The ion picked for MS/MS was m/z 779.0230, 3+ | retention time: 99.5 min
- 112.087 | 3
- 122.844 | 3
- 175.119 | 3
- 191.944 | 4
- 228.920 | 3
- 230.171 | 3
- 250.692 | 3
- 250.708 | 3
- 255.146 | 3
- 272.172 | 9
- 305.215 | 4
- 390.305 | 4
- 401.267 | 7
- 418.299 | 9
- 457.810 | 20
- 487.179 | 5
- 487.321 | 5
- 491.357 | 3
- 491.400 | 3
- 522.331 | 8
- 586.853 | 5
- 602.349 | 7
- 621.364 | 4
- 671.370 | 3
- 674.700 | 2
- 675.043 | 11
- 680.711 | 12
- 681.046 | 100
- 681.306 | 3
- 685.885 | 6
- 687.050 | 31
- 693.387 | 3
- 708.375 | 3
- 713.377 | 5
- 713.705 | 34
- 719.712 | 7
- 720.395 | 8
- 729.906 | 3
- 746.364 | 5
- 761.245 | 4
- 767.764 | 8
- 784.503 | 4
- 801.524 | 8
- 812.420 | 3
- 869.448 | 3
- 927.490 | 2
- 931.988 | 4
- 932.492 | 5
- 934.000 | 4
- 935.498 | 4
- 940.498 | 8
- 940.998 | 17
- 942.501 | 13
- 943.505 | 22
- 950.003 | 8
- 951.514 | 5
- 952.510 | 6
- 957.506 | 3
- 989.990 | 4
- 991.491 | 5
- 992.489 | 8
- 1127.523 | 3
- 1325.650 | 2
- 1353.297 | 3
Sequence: [TMTpro]-IS[Phospho]DS[Phospho]ES[Phospho]EELPK[TMTpro]PR (prob. 98%)
Elemental formula: C78[13C]14H156N19[15N]4O40P3
Calculated mass: 2334.0444 Da
Precursor error: +1.2 ppm
Observed mass: 2334.047 Da
Ion assignments: y1 175.119; y2 272.172; y4 801.524; y4++ 401.267; y5++ 457.810; y6++ 522.331; y7++ 586.853; b1 418.299; y2-NH3 255.146; y4-NH3 784.503; y8-H3PO4++ 621.364; y9-H3PO4++ 685.885; b2-H3PO4 487.321; b3-H3PO4 602.349; a1 390.305; p-H3PO4+++ 746.364; imm. R-NH3 112.087; whole tag 305.215

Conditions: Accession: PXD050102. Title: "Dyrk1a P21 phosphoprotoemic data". Organism of origin: Mus musculus. Proteolysis was carried out with trypsin. Mass spectrometer: Orbitrap Fusion. Fragmentation method: HCD.